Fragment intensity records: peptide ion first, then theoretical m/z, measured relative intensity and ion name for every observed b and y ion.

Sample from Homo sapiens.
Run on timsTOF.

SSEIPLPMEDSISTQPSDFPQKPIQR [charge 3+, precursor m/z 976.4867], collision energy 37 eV
1151.063 [999] "y20++"; 417.198 [669] "b4"; 1102.536 [664] "y19++"; 627.335 [644] "b6"; 1128.616 [592] "y9"; 972.495 [582] "y17++";
1256.599 [551] "b23++"; 984.471 [536] "b9"; 724.388 [525] "b7"; 1299.614 [474] "b12"; 1256.131 [469] "y22++"; 514.251 [417] "b5";
304.114 [412] "b3"; 513.314 [237] "y4"; 1207.605 [232] "y21++"; 866.521 [180] "y7"

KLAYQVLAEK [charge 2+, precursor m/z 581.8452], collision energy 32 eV
921.504 [999] "y8"; 1034.588 [419] "y9"; 242.186 [250] "b2"; 476.287 [245] "b4"; 687.404 [240] "y6"; 460.277 [225] "y4";
559.345 [208] "y5"; 850.467 [181] "y7"; 887.535 [174] "b8"; 816.498 [169] "b7"; 1016.578 [164] "b9"; 347.193 [159] "y3";
703.414 [159] "b6"; 313.223 [137] "b3"; 276.155 [135] "y2"; 604.345 [83] "b5"

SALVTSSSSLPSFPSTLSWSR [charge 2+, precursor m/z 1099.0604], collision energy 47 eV
1264.642 [999] "b13"; 933.489 [805] "b10"; 448.230 [691] "y3"; 262.151 [582] "y2"; 933.479 [559] "y8"; 535.262 [537] "y4";
472.277 [508] "b5"; 836.426 [480] "y7"; 272.160 [451] "b3"; 646.341 [451] "b7"; 1377.716 [428] "y12"; 1264.632 [400] "y11";
559.309 [371] "b6"; 1030.542 [360] "b11"; 371.229 [314] "b4"; 648.346 [303] "y5"; 1638.812 [303] "y15"; 1080.547 [274] "y9";
1167.579 [268] "y10"; 820.405 [240] "b9"; 733.373 [223] "b8"; 1551.780 [217] "y14"; 749.394 [177] "y6"; 1464.748 [148] "y13"

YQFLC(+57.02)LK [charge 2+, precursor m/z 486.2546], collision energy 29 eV
680.380 [999] "y5"; 420.228 [636] "y3"; 552.282 [561] "b4"; 292.129 [480] "b2"; 439.198 [462] "b3"; 533.312 [304] "y4";
808.439 [272] "y6"; 260.197 [124] "y2"

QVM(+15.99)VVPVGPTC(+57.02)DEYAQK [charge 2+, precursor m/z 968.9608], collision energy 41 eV
826.449 [999] "b8"; 474.238 [757] "b4"; 1168.494 [726] "y10"; 573.307 [617] "b5"; 375.170 [570] "b3"; 509.272 [554] "y4";
1364.615 [507] "y12"; 670.359 [492] "b6"; 769.428 [484] "b7"; 1463.683 [414] "y13"; 1111.472 [273] "y9"

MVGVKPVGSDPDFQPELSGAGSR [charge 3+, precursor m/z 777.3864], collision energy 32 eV
729.358 [999] "b14++"; 437.225 [860] "y9++"; 970.503 [589] "b10"; 738.342 [538] "y14++"; 647.347 [451] "y7"; 447.231 [415] "y5";
1457.709 [394] "b14"; 908.429 [384] "y18++"; 855.476 [333] "b9"; 319.172 [323] "y3"; 972.477 [302] "y19++"; 873.442 [297] "y9";
776.390 [287] "y8"; 1182.582 [282] "b12"; 591.795 [277] "b12++"; 711.422 [277] "b7"; 1001.501 [266] "y10"; 534.263 [256] "y6";
1263.596 [200] "y12"; 942.464 [174] "b18++"; 665.329 [164] "b13++"

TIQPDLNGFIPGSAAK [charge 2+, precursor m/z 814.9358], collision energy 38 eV
530.293 [999] "y6"; 433.241 [493] "y5"; 343.198 [487] "b3"; 1286.674 [394] "y13"; 215.139 [305] "b2"; 668.361 [242] "b6";
961.510 [242] "y10"; 643.377 [227] "y7"; 986.494 [199] "b9"; 790.446 [193] "y8"; 555.277 [189] "b5"; 440.250 [156] "b4";
847.467 [152] "y9"; 376.219 [146] "y4"; 839.426 [128] "b8"; 1414.733 [106] "y14"; 1189.621 [102] "y12"; 1099.578 [89] "b10";
782.404 [83] "b7"; 289.187 [67] "y3"; 1074.594 [57] "y11"

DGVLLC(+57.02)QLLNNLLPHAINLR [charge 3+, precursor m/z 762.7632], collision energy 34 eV
498.292 [999] "b5"; 272.124 [940] "b3"; 523.827 [740] "y9++"; 786.381 [623] "b7"; 820.479 [599] "y7"; 951.541 [599] "y16++";
723.426 [588] "y6"; 467.285 [564] "y8++"; 410.743 [535] "y7++"; 694.412 [535] "y12++"; 933.563 [523] "y8"; 894.999 [494] "y15++";
814.983 [464] "y14++"; 658.323 [458] "b6"; 586.367 [429] "y5"; 943.022 [417] "b17++"; 1008.083 [417] "y17++"; 1353.719 [411] "b12";
385.208 [405] "b4"; 1274.733 [329] "y11"; 886.480 [306] "b16++"; 750.954 [212] "y13++"; 1387.817 [206] "y12"; 1160.690 [182] "y10"

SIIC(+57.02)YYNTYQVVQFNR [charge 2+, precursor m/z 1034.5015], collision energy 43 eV
663.357 [999] "y5"; 201.123 [630] "b2"; 1053.548 [569] "y8"; 1178.519 [527] "b9"; 890.484 [466] "y7"; 800.365 [430] "b6";
914.408 [412] "b7"; 1015.455 [412] "b8"; 314.207 [357] "b3"; 436.230 [333] "y3"; 564.289 [327] "y4"; 1431.702 [297] "y11";
1594.765 [291] "y12"; 762.426 [285] "y6"; 637.301 [272] "b5"; 1154.595 [236] "y9"; 1405.646 [236] "b11"; 474.238 [212] "b4";
1268.638 [212] "y10"; 1306.577 [200] "b10"

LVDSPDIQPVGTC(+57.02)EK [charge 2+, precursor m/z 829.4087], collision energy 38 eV
415.219 [999] "b4"; 790.376 [748] "y7"; 740.383 [595] "b7"; 918.435 [557] "y8"; 512.271 [540] "b5"; 328.187 [502] "b3";
276.155 [470] "y2"; 594.255 [431] "y5"; 868.441 [420] "b8"; 436.186 [366] "y3"; 537.234 [311] "y4"; 1445.658 [311] "y13";
1031.519 [273] "y9"; 1064.562 [268] "b10"; 627.298 [257] "b6"; 1121.584 [257] "b11"; 1243.599 [251] "y11"

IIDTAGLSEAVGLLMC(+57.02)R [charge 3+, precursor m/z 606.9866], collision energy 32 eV
579.274 [999] "y4"; 571.309 [930] "b6"; 692.358 [830] "y5"; 466.190 [722] "y3"; 848.448 [622] "y7"; 749.380 [522] "y6";
919.485 [500] "y8"; 1127.594 [476] "b12"; 424.728 [461] "y7++"; 1048.528 [384] "y9"; 771.425 [377] "b8"; 900.467 [353] "b9";
971.504 [284] "b10"

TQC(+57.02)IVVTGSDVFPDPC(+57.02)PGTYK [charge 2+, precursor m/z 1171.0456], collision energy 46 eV
802.413 [999] "b7"; 1307.630 [638] "b12"; 1034.461 [479] "y9"; 1160.562 [479] "b11"; 859.434 [462] "b8"; 1181.530 [453] "y10";
565.298 [437] "y5"; 1061.493 [403] "b10"; 946.466 [386] "b9"; 503.228 [353] "b4"; 701.365 [353] "b6"; 1539.678 [277] "y14";
822.381 [269] "y7"; 1640.726 [227] "y15"

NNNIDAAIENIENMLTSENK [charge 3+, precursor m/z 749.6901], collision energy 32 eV
578.278 [999] "y5"; 838.912 [696] "y15++"; 390.198 [539] "y3"; 589.790 [509] "y10++"; 713.321 [509] "b7"; 1182.575 [509] "b11";
767.875 [478] "y13++"; 1065.488 [460] "y9"; 711.332 [442] "y12++"; 936.445 [406] "y8"; 477.230 [394] "y4"; 1069.491 [394] "b10";
456.220 [375] "b4"; 822.403 [375] "y7"; 691.362 [357] "y6"; 955.448 [303] "b9"; 1009.989 [273] "y18++"; 533.248 [254] "y9++";
642.284 [224] "b6"; 826.405 [212] "b8"; 571.247 [194] "b5"

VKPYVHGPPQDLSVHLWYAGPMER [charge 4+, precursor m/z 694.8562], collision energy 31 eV
660.313 [999] "y6"; 561.774 [974] "y9++"; 552.303 [838] "b10++"; 587.355 [796] "b5"; 998.491 [745] "y17++"; 949.965 [711] "y16++";
1027.002 [711] "y18++"; 1009.456 [643] "y8"; 823.377 [618] "y7"; 779.895 [610] "y13++"; 630.303 [584] "y10++"; 724.414 [576] "b6";
1095.531 [576] "y19++"; 589.276 [559] "y5"; 781.436 [542] "b7"; 827.939 [457] "b15++"; 532.255 [372] "y4"; 1122.540 [347] "y9";
709.875 [339] "b13++"; 837.409 [339] "y14++"; 228.171 [305] "b2"